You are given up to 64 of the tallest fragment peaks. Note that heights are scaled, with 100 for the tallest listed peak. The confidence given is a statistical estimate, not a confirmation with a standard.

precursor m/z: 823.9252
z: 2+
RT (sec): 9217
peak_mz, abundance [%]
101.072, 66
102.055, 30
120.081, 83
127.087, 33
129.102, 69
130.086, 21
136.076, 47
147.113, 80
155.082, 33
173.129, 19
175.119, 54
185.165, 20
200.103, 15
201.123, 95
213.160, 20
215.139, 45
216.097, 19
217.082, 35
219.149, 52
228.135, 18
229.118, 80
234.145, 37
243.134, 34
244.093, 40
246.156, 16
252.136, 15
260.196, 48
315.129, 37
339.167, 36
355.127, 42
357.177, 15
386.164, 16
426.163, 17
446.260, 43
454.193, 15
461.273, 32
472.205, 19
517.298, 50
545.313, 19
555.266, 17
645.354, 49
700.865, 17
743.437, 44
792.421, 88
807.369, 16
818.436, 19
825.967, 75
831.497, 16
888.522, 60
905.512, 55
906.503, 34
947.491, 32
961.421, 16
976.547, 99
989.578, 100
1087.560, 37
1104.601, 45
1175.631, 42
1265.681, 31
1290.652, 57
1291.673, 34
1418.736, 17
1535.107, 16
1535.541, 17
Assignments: imm. Q = 101.072 | imm. E = 102.055 | imm. F = 120.081 | y1-H2O = 129.102 | y1-NH3 = 130.086 | y1 = 147.113 | int AQ = 200.103 | a2 = 201.123 | int EL-CO = 215.139 | int QD-CO = 216.097 | b2 = 229.118 | int EL = 243.134 | int QD = 244.093 | y2 = 260.196 | int QDA = 315.129 | b3-H2O = 339.167 | b3 = 357.177 | y4 = 446.260 | b4-H2O = 454.193 | b4 = 472.205 | y5 = 517.298 | y6 = 645.354 | y13-H2O(2+) = 700.865 | y7 = 792.421 | y8 = 905.512 | y9 = 976.547 | y10-NH3 = 1087.560 | y10 = 1104.601 | y11 = 1175.631 | y12 = 1290.652 | y13 = 1418.736
ID: VEQDAQALFQAGELK
Reliability: firm
Modified residues: none
Elemental formula: C72H115N19O25
Calculated mass: 1645.8312 Da
Mass error: +2.9 ppm
Bonds covered: 12 of 14
Organism: Homo sapiens
Residues the ladder does not order: V1-E2, G12-E13

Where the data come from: The sample derives from Homo sapiens. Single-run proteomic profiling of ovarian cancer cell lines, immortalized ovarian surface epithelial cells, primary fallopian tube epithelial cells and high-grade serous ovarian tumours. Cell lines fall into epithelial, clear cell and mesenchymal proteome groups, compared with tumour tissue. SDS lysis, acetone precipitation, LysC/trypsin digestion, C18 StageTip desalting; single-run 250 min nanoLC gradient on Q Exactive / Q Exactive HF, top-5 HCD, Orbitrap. The sample: material: cell line; strain: OVISE. Fragmentation = HCD.